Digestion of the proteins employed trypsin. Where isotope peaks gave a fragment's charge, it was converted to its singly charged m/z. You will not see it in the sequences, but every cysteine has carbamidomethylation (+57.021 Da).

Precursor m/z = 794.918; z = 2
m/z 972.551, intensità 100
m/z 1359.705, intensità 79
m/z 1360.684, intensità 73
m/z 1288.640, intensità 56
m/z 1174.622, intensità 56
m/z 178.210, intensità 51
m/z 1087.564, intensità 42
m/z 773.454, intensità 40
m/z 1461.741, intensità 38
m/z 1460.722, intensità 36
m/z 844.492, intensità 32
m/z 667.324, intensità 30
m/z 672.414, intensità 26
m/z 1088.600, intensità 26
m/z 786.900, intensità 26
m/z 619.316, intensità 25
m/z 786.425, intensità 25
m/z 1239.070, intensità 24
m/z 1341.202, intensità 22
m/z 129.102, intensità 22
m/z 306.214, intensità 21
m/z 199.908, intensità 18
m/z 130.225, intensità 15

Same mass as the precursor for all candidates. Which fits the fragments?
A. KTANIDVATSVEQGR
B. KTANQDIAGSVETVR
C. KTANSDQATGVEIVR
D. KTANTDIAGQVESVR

(C)
Per candidate, the matched b and y ions number 4 for A, 4 for B, 9 for C and 4 for D.

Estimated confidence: very high, 99%
Marked peaks: 672.414 = y(6), 773.454 = y(7), 844.492 = y(8), 972.551 = y(9), 1087.564 = y(10), 1174.622 = y(11), 1288.640 = y(12), 1359.705 = y(13), 1460.722 = y(14)